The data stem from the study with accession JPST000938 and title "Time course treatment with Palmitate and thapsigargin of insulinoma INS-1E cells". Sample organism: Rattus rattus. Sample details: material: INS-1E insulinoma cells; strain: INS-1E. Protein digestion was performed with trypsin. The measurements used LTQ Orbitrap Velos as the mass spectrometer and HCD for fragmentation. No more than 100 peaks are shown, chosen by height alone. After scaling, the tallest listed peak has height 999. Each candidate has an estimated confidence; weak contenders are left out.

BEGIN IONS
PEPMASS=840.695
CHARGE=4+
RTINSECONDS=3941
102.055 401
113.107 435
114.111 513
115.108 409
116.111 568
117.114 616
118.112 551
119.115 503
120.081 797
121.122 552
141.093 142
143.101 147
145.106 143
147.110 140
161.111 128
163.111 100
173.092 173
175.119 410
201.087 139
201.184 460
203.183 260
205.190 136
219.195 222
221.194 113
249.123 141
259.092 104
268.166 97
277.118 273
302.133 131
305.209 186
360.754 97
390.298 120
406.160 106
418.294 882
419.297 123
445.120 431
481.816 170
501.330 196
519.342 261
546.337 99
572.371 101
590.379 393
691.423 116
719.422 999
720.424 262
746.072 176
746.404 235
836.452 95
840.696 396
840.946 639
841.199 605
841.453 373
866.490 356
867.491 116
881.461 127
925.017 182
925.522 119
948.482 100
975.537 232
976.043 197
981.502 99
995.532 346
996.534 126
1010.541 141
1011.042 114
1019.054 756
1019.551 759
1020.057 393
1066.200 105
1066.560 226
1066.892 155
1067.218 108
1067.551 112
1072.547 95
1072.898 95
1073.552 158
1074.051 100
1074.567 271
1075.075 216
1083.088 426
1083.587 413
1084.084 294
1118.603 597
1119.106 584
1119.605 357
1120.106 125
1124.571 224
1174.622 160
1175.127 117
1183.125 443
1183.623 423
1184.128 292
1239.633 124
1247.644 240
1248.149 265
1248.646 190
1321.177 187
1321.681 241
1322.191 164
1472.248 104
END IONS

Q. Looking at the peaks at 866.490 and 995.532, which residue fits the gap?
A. They sit 129.042 apart, and that matches glutamate (E) (residue mass 129.043).

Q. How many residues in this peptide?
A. A total of 23 residues.

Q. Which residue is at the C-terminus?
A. The residue is arginine (R).

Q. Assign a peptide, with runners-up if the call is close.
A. (itraq8)-LTAEFEEAQSTAC(cam)RLQEELEK(itraq8)LR, 0.99

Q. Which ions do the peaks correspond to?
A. 175.119 y1, 360.754 y3^2, 481.816 y5^2, 546.337 y6^2, 925.017 y12^2, 975.537 y13^2, 1019.054 y14^2, 1083.088 y15^2, 1118.603 y16^2, 746.072 y16^3, 1183.125 y17^2, 1247.644 y18^2, 1321.177 y19^2, 981.502 y22^3, 418.294 b1, 519.342 b2, 590.379 b3, 719.422 b4, 866.490 b5, 995.532 b6, 1124.571 b7, 1010.541 y14-NH3^2, 1074.567 y15-NH3^2, 1174.622 y17-NH3^2, 501.330 b2-H2O, 572.371 b3-H2O, 390.298 a1, 691.423 a4, 840.696 p^4, 173.092 int(TA), 201.087 int(AE), 249.123 int(EF-CO), 259.092 int(EE), 277.118 int(EF), 302.133 int(TAE), 406.160 int(EFE), 102.055 imm(E), 305.209 intact tag, 113.107 reporter ion, 114.111 reporter ion, 115.108 reporter ion, 116.111 reporter ion, 117.114 reporter ion, 118.112 reporter ion, 119.115 reporter ion, 121.122 reporter ion, 419.297 b1 13C, 720.424 b4 13C, 746.404 y16^3 13C, 840.946 p^4 13C, 841.199 p^4 13C2, 841.453 p^4 13C3, 867.491 b5 13C, 925.522 y12^2 13C, 976.043 y13^2 13C, 996.534 b6 13C, 1011.042 y14-NH3^2 13C, 1019.551 y14^2 13C, 1020.057 y14^2 13C2, 1075.075 y15-NH3^2 13C, 1083.587 y15^2 13C, 1084.084 y15^2 13C2, 1119.106 y16^2 13C, 1119.605 y16^2 13C2, 1120.106 y16^2 13C3, 1175.127 y17-NH3^2 13C, 1183.623 y17^2 13C, 1184.128 y17^2 13C2, 1248.149 y18^2 13C, 1248.646 y18^2 13C2, 1321.681 y19^2 13C, 1322.191 y19^2 13C2

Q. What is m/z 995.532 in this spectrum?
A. The ion observed at m/z 995.532 is b6. It represents the first 6 residues (LTAEFE), charge 1+.

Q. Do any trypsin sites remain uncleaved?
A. 2, located after R14 and K21.

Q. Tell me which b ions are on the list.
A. b1, b2, b3, b4, b5, b6 and b7.

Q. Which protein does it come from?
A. Ribosome-binding protein 1 (Rrbp1, F1M853, Rattus norvegicus), residues 1354 to 1376.